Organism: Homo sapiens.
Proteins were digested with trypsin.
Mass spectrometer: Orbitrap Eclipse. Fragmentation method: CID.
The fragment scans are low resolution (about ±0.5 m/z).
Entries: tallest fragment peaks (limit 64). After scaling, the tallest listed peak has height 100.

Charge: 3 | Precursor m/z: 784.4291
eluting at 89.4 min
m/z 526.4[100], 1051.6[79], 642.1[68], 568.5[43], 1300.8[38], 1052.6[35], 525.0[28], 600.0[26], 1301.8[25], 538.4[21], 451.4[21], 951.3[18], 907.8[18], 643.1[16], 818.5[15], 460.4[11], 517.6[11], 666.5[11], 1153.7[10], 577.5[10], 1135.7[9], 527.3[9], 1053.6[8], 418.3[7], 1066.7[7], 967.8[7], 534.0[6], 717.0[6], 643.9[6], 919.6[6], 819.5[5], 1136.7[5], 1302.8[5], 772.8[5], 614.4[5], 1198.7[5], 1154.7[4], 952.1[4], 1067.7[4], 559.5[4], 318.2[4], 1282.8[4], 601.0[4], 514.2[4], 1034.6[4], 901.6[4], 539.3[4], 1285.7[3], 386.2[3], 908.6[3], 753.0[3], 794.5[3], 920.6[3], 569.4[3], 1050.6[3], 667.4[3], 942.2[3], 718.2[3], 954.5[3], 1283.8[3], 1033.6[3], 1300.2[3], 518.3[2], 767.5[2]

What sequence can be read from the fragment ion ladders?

For precursor m/z 784.4291 and charge 3+: neutral mass 2350.265 Da.

We read the y series from the C-terminus, starting from water plus a proton (19.018):
y1 451.4: +432.4 = K(+304.21)
y2 538.4: +87.0 = S
y3 666.5: +128.1 = Q
y4 794.5: +128.0 = Q
y5 954.5: +160.0 = C(+57.02)
y6 1051.6: +97.1 = P
y7 1198.7: +147.1 = F
y8 1285.7: +87.0 = S
From the final y ion to the full peptide (MH+): 1065.6 = a gap, not read here

b series (read from the N-terminus; start 1.007, a proton):
b1 418.3: +417.3 = L/I with the terminal +304.21
b3 614.4: +196.1 = a mass that would fit P + V
b5 818.5: +204.1 = a mass that would fit F + G, or G + M(+15.99)
b6 919.6: +101.1 = T
b7 1066.7: +147.1 = F
b8 1153.7: +87.0 = S
b9 1300.8: +147.1 = F

Partial sequence: [TMTpro]-L[196.1][204.1]TFSFPC[Carbamidomethyl]QQSK[TMTpro]. Mass does not tell L from I, so L stands for either.

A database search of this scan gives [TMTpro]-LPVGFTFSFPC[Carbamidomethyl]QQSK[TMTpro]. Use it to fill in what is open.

196.1 = PV (calculated 196.121)
204.1 = GF (calculated 204.090)
The whole peptide comes to 2350.264 Da, against 2350.265 measured.

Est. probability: 99%
Explained peaks:
526.4 → y6++
1051.6 → y6
642.1 → b9-H2O++
568.5 → b8-H2O++
1300.8 → b9
1052.6 → y6 13C
525.0 → b7-H2O++
600.0 → y7++
1301.8 → b9 13C
538.4 → y2
451.4 → y1
951.3 → b14++
907.8 → b13++
818.5 → b5
460.4 → b6++
666.5 → y3
1153.7 → b8
577.5 → b8++
1135.7 → b8-H2O
418.3 → b1
1066.7 → b7
967.8 → y14++
534.0 → b7++
717.0 → y9++
919.6 → b6
819.5 → b5 13C
1136.7 → b8-H2O 13C
614.4 → b3
1198.7 → y7
1154.7 → b8 13C
1067.7 → b7 13C
1282.8 → b9-H2O
1034.6 → y6-NH3
901.6 → b6-H2O
539.3 → y2 13C
1285.7 → y8
794.5 → y4
920.6 → b6 13C
667.4 → y3 13C
954.5 → y5
1283.8 → b9-H2O 13C
1033.6 → y6-H2O
767.5 → y10++